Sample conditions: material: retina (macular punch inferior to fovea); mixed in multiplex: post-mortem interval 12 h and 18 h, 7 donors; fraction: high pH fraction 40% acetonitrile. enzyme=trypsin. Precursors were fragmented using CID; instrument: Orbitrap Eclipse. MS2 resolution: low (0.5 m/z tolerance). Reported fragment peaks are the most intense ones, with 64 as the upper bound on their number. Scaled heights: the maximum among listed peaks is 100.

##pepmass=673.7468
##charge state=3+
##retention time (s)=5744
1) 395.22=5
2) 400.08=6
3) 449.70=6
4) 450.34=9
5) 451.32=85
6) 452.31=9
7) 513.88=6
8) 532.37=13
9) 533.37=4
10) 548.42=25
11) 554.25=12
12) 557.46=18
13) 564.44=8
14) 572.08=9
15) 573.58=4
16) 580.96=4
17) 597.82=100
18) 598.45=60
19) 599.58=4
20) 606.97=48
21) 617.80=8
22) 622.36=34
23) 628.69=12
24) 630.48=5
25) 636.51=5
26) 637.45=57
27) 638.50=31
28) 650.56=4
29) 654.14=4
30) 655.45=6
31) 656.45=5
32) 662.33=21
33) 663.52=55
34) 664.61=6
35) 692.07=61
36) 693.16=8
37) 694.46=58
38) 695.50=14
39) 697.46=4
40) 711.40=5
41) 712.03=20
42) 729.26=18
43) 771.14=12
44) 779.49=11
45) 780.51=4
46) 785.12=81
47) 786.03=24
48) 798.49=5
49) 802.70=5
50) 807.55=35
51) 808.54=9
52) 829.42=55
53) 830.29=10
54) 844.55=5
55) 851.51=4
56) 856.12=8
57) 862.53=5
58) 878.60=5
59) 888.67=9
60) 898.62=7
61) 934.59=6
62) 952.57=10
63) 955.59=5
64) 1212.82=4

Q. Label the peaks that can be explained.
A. 451.32 (y1) | 637.45 (y2) | 694.46 (y3) | 807.55 (y4) | 617.80 (y8++) | 532.37 (b2) | 898.62 (b6) | 513.88 (b7++) | 557.46 (b8++) | 1212.82 (b9) | 606.97 (b9++) | 663.52 (b10++) | 692.07 (b11++) | 785.12 (b12++) | 888.67 (y5-H2O) | 548.42 (b8-H2O++) | 597.82 (b9-H2O++) | 452.31 (y1 13C) | 533.37 (b2 13C) | 638.50 (y2 13C) | 695.50 (y3 13C) | 808.54 (y4 13C)

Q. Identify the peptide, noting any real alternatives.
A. [TMTpro]-NIPGVIQSVIGWK[TMTpro]
Conf.: firm